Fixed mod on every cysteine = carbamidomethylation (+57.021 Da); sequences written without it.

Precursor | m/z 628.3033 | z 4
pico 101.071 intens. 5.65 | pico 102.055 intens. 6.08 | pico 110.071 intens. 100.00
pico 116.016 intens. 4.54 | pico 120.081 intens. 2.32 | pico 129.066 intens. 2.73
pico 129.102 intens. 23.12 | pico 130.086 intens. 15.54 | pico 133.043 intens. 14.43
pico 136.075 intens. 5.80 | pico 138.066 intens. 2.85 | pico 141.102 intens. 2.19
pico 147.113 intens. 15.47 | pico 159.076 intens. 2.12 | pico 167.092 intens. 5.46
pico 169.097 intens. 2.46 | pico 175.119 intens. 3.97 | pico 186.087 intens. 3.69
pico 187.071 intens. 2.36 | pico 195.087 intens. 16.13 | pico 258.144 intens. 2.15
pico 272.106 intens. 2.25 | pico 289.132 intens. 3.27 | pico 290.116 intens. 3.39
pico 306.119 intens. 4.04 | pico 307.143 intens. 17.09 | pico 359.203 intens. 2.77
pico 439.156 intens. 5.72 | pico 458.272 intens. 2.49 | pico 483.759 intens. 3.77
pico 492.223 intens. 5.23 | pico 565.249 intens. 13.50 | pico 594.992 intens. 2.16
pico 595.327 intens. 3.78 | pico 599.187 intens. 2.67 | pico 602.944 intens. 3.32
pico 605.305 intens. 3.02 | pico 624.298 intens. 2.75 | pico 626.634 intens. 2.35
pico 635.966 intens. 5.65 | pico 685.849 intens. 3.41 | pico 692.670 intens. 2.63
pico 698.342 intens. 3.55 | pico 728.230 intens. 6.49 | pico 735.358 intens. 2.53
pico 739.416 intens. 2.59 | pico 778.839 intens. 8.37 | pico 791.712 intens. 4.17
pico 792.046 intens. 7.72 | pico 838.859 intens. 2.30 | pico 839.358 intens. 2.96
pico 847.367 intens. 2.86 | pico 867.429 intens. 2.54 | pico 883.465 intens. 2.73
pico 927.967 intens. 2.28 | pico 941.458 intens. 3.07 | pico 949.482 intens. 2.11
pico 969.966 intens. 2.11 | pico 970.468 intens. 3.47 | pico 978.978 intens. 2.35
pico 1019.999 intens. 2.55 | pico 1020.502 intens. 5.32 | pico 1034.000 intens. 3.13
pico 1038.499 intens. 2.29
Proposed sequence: HGEDCEPAVSRRPSDIVIGQCK
Confidence: 99%
Modified residues: only the fixed ones
Formula: C102H168N34O36S2
Theoretical neutral mass: 2509.1802 Da
Intensity explained: 79%
Bond coverage: 12 of 21
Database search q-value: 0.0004
Species: Equus caballus
Residues the ladder does not order: E3-D4, P7-D15
Annotated peaks: {"Q immonium": 101.071, "E immonium": 102.055, "H immonium": 110.071, "y_1-H2O": 129.102, "y_1-NH3": 130.086, "C(cam) immonium": 133.043, "internal PA-CO": 141.102, "y_1": 147.113, "internal GE-CO": 159.076, "a_2": 167.092, "internal PA": 169.097, "internal GQ": 186.087, "internal GE": 187.071, "b_2": 195.087, "internal AVS": 258.144, "y_2-H2O": 289.132, "y_2-NH3": 290.116, "b_3-H2O": 306.119, "y_2": 307.143, "b_4": 439.156, "y_4": 492.223, "b_15+++": 565.249, "y_16+++": 594.992, "y_16+++ isotope": 595.327, "b_5": 599.187, "b_16+++": 602.944, "y_5": 605.305, "b_17+++": 635.966, "b_19+++": 692.670, "b_6": 728.230, "b_20+++": 735.358, "y_21+++": 791.712, "y_21+++ isotope": 792.046, "b_15-NH3++": 838.859, "b_15-NH3++ isotope": 839.358, "b_15++": 847.367, "y_16-NH3++": 883.465, "b_19++": 1038.499}

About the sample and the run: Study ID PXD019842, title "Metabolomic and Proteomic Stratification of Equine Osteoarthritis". Species sampled: Equus caballus. enzyme=trypsin. MS/MS acquired on Q Exactive.